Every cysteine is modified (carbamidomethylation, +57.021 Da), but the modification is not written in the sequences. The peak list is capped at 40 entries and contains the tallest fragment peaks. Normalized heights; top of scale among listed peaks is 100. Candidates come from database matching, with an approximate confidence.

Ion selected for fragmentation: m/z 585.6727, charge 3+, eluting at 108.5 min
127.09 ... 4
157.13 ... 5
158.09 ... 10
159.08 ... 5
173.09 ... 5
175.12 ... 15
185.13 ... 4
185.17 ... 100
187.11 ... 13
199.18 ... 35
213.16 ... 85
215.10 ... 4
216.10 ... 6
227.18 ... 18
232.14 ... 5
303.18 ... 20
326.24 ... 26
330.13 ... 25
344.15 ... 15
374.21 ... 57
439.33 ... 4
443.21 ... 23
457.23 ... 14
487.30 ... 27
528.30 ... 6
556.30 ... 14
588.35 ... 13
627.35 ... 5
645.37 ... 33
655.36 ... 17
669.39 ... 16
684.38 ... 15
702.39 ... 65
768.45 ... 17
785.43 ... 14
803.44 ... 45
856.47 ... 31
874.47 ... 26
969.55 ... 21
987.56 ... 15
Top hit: VLLIDDVLATGGTLAAGR [0.95]
Formula: C77H135N21O25 | Theoretical neutral mass: 1753.9938 Da | Bond coverage: 15 of 17 | Observed mass: 1753.996 Da | Residues the ladder does not order: V1-L2
Fragment assignments:
185.17  a2
213.16  b2
702.39  y8
374.21  y4
803.44  y9
199.18  LL-CO internal
645.37  y7
856.47  y10-H2O
487.30  y5
874.47  y10
326.24  b3
330.13  DDV internal
443.21  IDDV internal
969.55  y11-H2O
303.18  y3
227.18  LL internal
768.45  b7
669.39  b6
344.15  IDD internal
175.12  y1
684.38  y8-H2O
987.56  y11
457.23  LIDD internal
785.43  y9-H2O
588.35  y6
187.11  DV-CO internal
158.09  y1-NH3
216.10  TGG internal
157.13  LA-CO internal
173.09  AT internal
232.14  y2
159.08  TG internal
215.10  DV internal
439.33  b4
185.13  LA internal

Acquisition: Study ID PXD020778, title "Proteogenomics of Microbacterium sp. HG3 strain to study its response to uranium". Species of origin: Microbacterium sp. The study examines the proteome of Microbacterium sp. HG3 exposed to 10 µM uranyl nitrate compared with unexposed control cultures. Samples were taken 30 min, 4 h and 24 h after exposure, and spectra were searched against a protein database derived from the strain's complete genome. The sample: strain: HG3. Proteolysis was carried out with trypsin. MS instrument: Q Exactive HF.